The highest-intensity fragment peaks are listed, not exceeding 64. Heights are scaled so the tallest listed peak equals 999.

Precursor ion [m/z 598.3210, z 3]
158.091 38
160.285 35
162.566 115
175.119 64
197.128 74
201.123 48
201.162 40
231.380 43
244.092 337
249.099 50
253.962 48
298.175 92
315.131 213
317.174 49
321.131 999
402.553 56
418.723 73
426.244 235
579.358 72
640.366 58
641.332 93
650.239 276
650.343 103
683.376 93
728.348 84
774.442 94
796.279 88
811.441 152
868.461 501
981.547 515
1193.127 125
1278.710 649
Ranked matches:
1. DQALSPSILGGLHEISR, probability 0.99
Modifications: none
Share of listed intensity explained: 51%
Bonds covered: 9 of 16
Order not fixed by the main ion series: D1-Q2, P6-I8, G11-L12, H13-S16
Ions assigned: [(175.119, "y1"), (641.332, "y5"), (811.441, "y7"), (868.461, "y8"), (981.547, "y9"), (1278.710, "y12"), (683.376, "y13 2+"), (244.092, "b2"), (315.131, "b3"), (158.091, "y1-NH3"), (201.123, "internal LS"), (298.175, "internal LSP")]

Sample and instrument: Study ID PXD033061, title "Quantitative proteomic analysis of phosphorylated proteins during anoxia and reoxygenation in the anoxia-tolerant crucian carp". Organism of origin: Carassius carassius. Experimental condition: material: brain; extract: phosphopeptides (TiO2 enrichment). The proteins underwent trypsin digestion. Spectrometer: Q Exactive.